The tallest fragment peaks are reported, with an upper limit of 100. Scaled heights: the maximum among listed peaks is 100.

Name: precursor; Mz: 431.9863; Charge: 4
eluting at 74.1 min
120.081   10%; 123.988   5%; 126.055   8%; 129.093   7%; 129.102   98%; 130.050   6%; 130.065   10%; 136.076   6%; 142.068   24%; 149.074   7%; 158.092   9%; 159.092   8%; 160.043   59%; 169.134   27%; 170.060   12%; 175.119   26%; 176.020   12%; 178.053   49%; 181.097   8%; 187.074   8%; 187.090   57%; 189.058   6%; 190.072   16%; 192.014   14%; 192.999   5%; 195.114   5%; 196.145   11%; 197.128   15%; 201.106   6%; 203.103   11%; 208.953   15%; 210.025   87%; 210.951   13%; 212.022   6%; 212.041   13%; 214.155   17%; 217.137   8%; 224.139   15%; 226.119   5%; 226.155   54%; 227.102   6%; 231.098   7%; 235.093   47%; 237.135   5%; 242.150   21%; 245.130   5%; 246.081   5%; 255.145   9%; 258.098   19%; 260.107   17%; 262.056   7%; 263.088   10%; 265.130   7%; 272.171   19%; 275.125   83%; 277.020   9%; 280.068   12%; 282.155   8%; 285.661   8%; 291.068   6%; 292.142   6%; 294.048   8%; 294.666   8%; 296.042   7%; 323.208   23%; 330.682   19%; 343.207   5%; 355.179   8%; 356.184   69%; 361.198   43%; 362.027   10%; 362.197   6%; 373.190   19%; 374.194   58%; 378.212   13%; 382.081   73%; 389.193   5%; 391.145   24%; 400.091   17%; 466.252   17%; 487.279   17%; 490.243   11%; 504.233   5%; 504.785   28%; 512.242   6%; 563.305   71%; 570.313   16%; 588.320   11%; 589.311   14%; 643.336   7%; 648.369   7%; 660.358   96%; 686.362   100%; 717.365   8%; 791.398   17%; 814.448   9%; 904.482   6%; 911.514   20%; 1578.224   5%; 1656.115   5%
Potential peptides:
- HHVLTEPPKPVEWR 0.99
PTMs: none
Formula: C80H121N23O20
Precursor mass error: +0.2 ppm
Matched intensity: 29%
Cleavages seen: 12 of 13
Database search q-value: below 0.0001
From protein: Chromosome passenger complex (CPC) protein INCENP N terminal (LtaPh_3539500, A0A640KUY9)
Position in protein: 26-39
Observed mass: 1723.916 Da
Stretches of unproven order: none
Labelled peaks: 158.092 y1-NH3 | 159.092 imm W | 175.119 y1 | 275.125 b2 | 285.661 b5-H2O^2+ | 294.666 b5^2+ | 323.208 int PPK | 356.184 b3-H2O | 361.198 y2 | 374.194 b3 | 487.279 b4 | 490.243 y3 | 504.785 y8^2+ | 570.313 b5-H2O | 588.320 b5 | 589.311 y4 | 648.369 int PPKPVE | 686.362 y5 | 717.365 b6 | 814.448 y6 | 911.514 y7
Likely co-fragmented peptide: MMQLMPPGHPR, charge 3, m/z 432.21; its peaks: 263.088 b2 | 272.171 y2 | 391.145 b3 | 466.252 y4 | 504.233 b4 | 563.305 y5 | 660.358 y6 | 791.398 y7 | 904.482 y8

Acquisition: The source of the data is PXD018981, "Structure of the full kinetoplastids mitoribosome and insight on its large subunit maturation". Species listed for the study: Leishmania tarentolae and Trypanosoma cruzi cruzi. The peptides come from proteins digested with trypsin. Acquisition details: instrument Q Exactive, fragmentation HCD.